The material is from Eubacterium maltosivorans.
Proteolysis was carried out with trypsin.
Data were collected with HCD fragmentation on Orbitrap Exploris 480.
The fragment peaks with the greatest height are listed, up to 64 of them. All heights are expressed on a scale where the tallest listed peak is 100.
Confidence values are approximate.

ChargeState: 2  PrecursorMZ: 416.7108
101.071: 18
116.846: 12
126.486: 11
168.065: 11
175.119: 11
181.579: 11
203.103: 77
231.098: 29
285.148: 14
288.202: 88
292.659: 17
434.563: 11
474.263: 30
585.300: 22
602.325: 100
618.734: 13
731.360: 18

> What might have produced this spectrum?
TEQADLR (99%)

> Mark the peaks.
- 101.071: imm Q
- 175.119: y1+
- 203.103: a2+
- 231.098: b2+
- 288.202: y2+
- 292.659: y5-H2O++
- 474.263: y4+
- 585.300: y5-NH3+
- 602.325: y5+
- 731.360: y6+